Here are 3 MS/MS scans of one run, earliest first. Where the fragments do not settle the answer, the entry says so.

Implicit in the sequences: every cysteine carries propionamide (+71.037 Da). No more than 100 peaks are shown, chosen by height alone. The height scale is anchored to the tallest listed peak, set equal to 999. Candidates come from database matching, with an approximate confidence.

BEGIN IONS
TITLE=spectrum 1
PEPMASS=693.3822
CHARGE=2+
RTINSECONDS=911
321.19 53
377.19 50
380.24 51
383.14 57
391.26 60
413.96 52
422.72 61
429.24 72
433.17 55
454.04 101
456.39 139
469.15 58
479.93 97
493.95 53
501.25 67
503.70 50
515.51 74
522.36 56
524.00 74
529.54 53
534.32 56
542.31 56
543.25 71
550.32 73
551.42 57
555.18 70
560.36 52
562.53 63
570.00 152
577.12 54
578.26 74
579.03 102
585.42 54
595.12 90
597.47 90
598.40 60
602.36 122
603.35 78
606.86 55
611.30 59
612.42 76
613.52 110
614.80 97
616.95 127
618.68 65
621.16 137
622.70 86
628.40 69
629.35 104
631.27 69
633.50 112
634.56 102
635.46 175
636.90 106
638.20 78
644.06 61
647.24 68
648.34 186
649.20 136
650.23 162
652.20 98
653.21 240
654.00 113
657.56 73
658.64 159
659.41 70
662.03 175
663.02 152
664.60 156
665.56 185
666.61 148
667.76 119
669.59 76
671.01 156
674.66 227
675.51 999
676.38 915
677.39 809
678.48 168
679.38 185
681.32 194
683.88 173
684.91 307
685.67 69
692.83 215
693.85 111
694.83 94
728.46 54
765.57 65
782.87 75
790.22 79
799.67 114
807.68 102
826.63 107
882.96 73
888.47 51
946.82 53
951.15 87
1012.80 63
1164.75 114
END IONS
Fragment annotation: none
Possible peptides: no confident match

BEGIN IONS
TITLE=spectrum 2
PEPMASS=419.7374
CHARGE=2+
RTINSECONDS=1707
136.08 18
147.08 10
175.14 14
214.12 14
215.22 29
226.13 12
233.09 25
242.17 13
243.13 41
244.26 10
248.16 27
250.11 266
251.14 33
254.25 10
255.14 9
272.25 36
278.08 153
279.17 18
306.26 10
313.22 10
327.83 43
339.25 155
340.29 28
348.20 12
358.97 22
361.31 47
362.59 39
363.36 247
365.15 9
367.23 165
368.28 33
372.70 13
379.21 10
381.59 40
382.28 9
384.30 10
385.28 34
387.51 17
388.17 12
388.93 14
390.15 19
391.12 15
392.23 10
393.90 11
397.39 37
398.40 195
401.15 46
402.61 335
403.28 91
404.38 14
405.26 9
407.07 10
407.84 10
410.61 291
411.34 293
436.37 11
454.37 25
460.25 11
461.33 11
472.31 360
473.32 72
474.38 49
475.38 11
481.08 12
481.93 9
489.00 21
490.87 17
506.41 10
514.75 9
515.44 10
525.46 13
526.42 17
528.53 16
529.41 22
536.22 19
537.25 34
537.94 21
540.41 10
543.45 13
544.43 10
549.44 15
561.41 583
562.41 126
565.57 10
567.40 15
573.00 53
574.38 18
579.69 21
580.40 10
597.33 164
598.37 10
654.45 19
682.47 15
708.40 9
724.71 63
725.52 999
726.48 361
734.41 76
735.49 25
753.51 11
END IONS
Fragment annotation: 248.16 (y2), 250.11 (a2), 278.08 (b2), 361.31 (y3), 410.61 (parent-H2O++), 561.41 (y5), 562.41 (y5 13C)
Possible peptides:
1. NYSILTK (confidence 0.90)
Explained intensity: 23%; Bond coverage: 3 of 6

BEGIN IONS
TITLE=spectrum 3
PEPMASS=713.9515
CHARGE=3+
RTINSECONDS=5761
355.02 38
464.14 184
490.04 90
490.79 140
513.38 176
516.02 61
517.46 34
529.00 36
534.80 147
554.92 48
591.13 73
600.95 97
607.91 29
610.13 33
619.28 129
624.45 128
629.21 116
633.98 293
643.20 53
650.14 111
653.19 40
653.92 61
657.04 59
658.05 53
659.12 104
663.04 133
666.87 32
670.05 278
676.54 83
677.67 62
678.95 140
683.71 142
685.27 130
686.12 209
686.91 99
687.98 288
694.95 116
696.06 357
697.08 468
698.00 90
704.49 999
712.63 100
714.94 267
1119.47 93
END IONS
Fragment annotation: none
Possible peptides: unassigned

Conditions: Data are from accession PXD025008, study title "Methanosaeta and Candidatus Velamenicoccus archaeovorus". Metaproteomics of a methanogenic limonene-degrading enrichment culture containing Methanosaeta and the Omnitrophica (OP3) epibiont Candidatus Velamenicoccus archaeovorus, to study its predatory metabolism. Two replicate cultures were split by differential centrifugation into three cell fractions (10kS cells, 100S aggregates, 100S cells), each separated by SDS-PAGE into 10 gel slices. The sample: run type: fraction series; organism: Methanosaeta and Candidatus Velamenicoccus archaeovorus (enrichment culture); material: cells; medium: methanogenic medium with limonene as carbon source; extract: 10 000 S pellet (10kS cells); fraction: gel slice 02. The sample was digested using trypsin. MS instrument: LTQ Orbitrap Velos | fragmentation: CID. The fragment scans are low resolution (about ±0.5 m/z).